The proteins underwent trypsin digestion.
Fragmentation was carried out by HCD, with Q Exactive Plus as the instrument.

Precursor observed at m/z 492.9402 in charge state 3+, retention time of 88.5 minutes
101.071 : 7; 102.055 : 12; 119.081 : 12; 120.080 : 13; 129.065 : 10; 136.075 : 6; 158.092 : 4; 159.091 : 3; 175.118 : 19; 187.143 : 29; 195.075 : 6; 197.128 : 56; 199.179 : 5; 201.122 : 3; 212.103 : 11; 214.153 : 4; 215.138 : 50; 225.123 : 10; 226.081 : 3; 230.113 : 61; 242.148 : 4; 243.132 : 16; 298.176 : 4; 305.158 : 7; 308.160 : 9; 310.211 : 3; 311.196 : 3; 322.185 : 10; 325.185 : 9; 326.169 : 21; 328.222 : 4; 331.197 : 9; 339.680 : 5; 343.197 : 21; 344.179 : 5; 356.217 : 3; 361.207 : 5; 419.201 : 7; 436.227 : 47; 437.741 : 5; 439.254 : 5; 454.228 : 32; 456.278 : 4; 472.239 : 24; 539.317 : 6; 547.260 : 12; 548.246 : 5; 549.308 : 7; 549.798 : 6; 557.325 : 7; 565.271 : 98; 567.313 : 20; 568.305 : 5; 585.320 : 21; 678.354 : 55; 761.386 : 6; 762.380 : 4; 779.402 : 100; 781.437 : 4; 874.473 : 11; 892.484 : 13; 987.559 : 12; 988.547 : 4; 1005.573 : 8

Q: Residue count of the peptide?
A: 12 amino acid residues.

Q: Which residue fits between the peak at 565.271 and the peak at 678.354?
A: The gap comes to 113.083. The residue that fits is leucine or isoleucine (L/I), residue mass 113.084.

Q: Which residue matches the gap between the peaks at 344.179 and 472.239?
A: The gap amounts to 128.060; the matching residue is glutamine (Q) at residue mass 128.059.

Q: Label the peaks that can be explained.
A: [(175.118, "y1 +R"), (322.185, "y2 +F"), (436.227, "y3 +N"), (565.271, "y4 +E"), (678.354, "y5 +L"), (339.680, "y5 2+"), (779.402, "y6 +T"), (892.484, "y7 +L"), (1005.573, "y8 +L"), (567.313, "y9 2+ +Q"), (243.132, "b2 +EI"), (344.179, "b3 +T"), (472.239, "b4 +Q"), (585.320, "b5 +L"), (158.092, "y1-NH3"), (305.158, "y2-NH3"), (419.201, "y3-NH3"), (547.260, "y4-H2O"), (548.246, "y4-NH3"), (761.386, "y6-H2O"), (762.380, "y6-NH3"), (874.473, "y7-H2O"), (437.741, "y7-H2O 2+"), (987.559, "y8-H2O"), (988.547, "y8-NH3"), (225.123, "b2-H2O"), (326.169, "b3-H2O"), (454.228, "b4-H2O"), (781.437, "b7-H2O"), (102.055, "a1"), (215.138, "a2"), (557.325, "a5"), (212.103, "internal TQ-H2O"), (214.153, "internal QL-CO"), (230.113, "internal TQ"), (242.148, "internal QL"), (310.211, "internal LLT-H2O"), (325.185, "internal ITQ-H2O"), (328.222, "internal LLT"), (343.197, "internal ITQ"), (456.278, "internal ITQL"), (101.071, "immonium Q"), (120.080, "immonium F")]

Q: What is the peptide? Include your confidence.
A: EITQLLTLENFR
Chance of being right: 0.99

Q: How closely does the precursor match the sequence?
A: Calculated m/z: 492.9401; error: +0.3 ppm.

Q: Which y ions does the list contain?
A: y1, y2, y3, y4, y5, y6, y7, y8 and y9.

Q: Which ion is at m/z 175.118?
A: mz=175.118; ion=y1; description=the last residue (R), charge 1+